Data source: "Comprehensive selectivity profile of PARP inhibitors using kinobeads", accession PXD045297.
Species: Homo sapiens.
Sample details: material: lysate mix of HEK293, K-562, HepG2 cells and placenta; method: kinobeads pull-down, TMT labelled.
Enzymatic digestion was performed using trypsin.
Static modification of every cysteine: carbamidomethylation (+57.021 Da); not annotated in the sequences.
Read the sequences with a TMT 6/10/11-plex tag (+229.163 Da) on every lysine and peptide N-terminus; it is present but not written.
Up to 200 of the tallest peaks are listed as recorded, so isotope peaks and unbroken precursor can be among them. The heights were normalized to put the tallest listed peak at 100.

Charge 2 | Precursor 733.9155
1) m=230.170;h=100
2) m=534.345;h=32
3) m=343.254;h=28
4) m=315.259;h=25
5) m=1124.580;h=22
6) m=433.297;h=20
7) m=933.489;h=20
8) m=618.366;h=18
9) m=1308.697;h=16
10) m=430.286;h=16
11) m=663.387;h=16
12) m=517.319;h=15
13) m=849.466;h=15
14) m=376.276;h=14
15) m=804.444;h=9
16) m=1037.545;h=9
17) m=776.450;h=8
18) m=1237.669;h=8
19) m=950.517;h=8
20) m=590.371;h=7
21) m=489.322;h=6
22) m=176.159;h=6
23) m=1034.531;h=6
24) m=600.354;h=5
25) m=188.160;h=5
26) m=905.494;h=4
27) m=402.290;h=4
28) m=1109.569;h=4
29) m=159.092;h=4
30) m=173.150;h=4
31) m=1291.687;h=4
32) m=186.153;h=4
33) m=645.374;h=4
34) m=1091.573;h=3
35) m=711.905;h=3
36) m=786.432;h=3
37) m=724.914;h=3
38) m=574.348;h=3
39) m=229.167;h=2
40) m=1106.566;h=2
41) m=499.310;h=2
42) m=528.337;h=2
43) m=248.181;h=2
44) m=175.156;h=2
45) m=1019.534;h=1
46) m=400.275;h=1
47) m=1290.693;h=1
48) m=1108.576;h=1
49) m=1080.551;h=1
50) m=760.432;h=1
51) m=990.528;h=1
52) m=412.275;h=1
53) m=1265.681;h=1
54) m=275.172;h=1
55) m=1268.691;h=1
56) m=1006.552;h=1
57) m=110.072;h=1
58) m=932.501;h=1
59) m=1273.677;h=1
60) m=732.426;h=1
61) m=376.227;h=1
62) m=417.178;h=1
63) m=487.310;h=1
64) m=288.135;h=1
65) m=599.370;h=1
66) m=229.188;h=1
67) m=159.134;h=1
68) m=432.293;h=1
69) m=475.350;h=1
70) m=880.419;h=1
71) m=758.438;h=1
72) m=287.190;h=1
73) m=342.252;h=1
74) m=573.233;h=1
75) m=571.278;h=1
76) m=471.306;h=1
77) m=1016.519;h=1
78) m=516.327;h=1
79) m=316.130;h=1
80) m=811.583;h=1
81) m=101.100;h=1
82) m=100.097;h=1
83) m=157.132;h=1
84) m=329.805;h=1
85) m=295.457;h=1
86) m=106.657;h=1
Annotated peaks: [(376.28, "y1 +K"), (433.30, "y2 +G"), (534.35, "y3 +T"), (663.39, "y4 +E"), (849.47, "y5 +W"), (950.52, "y6 +T"), (1037.55, "y7 +S"), (1124.58, "y8 +S"), (343.25, "b1 +L"), (430.29, "b2 +S"), (517.32, "b3 +S"), (618.37, "b4 +T"), (804.44, "b5 +W"), (933.49, "b6 +E"), (1034.53, "b7 +T"), (645.37, "y4-H2O"), (932.50, "y6-H2O"), (1019.53, "y7-H2O"), (1106.57, "y8-H2O"), (412.28, "b2-H2O"), (499.31, "b3-H2O"), (600.35, "b4-H2O"), (786.43, "b5-H2O"), (1016.52, "b7-H2O"), (315.26, "a1"), (402.29, "a2"), (489.32, "a3"), (590.37, "a4"), (776.45, "a5"), (905.49, "a6"), (724.91, "parent-H2O++"), (288.14, "internal TW"), (316.13, "internal WE"), (417.18, "internal TWE"), (159.09, "imm(W)"), (230.17, "intact tag")]
Best hit: LSSTWETGK (99%)
PTMs: only the fixed ones
Elemental formula: C60[13C]8H109N13[15N]2O20
Precursor mass error: -1.2 ppm
Matched intensity: 82%
Cleavages seen: 8 of 8
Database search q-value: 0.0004
Protein: TGF-beta receptor type-2 (TGFBR2, P37173)
Precursor neutral mass: 1465.816 Da
Order not shown by the fragments: none